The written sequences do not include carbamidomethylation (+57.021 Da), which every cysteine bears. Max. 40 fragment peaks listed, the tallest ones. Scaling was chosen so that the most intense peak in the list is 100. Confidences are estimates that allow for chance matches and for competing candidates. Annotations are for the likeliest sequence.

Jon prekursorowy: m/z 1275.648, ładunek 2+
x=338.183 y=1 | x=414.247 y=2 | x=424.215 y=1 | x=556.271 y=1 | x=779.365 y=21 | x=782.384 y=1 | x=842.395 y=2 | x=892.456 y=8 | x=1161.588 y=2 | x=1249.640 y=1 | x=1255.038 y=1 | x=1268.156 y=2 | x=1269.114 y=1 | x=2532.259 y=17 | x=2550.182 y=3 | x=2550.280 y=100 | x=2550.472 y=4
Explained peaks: y2 338.183; y6 779.365; y7 892.456; y21 2+ 1161.588; b6 556.271; b9 842.395; b4-H2O 424.215; parent 2550.280
Best candidate: EVNVGGATNTFVLENLLPNTEYR (90%)
PTMs: none; Elemental formula: C112H176N30O38; Theoretical neutral mass: 2549.2762 Da; Explained intensity: 81%; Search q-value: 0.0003; Order not fixed by the main ion series: E1-V2, N3-G6, A7-N9, T10-L16, P18-E21, Y22-R23

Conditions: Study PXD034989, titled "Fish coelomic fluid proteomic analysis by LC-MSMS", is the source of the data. Digestion was done with trypsin. Acquisition instrument: timsTOF Pro.